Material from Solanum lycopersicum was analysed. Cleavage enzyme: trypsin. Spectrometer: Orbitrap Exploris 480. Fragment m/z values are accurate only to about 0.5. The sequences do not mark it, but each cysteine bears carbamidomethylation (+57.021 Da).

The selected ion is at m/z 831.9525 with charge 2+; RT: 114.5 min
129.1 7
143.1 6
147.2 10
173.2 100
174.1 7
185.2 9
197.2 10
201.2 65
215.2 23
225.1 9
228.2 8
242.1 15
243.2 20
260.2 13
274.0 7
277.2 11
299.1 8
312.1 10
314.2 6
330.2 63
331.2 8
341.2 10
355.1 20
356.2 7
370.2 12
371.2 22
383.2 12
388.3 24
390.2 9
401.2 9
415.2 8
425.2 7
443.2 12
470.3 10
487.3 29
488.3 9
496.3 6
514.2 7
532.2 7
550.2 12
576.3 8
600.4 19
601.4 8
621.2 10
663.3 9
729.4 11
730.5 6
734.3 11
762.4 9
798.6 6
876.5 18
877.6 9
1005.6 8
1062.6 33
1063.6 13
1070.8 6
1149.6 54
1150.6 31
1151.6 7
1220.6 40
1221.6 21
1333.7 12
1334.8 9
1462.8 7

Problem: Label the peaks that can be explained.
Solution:
- 147.2: y1 +K
- 260.2: y2 +L
- 388.3: y3 +Q
- 487.3: y4 +V
- 600.4: y5 +I
- 729.4: y6 +E
- 876.5: y7 +F
- 1005.6: y8 +E
- 1062.6: y9 +G
- 1149.6: y10 +S
- 1220.6: y11 +A
- 1333.7: y12 +L
- 1462.8: y13 +E
- 201.2: b2 +SI
- 330.2: b3 +E
- 443.2: b4 +L
- 514.2: b5 +A
- 129.1: y1-H2O
- 242.1: y2-H2O
- 243.2: y2-NH3
- 370.2: y3-H2O
- 371.2: y3-NH3
- 470.3: y4-NH3
- 312.1: b3-H2O
- 425.2: b4-H2O
- 496.3: b5-H2O
- 173.2: a2
- 488.3: y4 isotope
- 730.5: y6 isotope
- 877.6: y7 isotope
- 1150.6: y10 isotope
- 1221.6: y11 isotope
- 1334.8: y12 isotope

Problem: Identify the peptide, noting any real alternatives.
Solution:
* SIELASGEFEIVQLK: 99%

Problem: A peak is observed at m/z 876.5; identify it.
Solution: Identity of m/z 876.5: y7 - the last 7 residues (FEIVQLK), charge 1+.

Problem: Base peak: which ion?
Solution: The ion a2 accounts for m/z 173.2: the first 2 residues (SI), charge 1+, minus CO.

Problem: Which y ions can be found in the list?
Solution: y1, y2, y3, y4, y5, y6, y7, y8, y9, y10, y11, y12 and y13.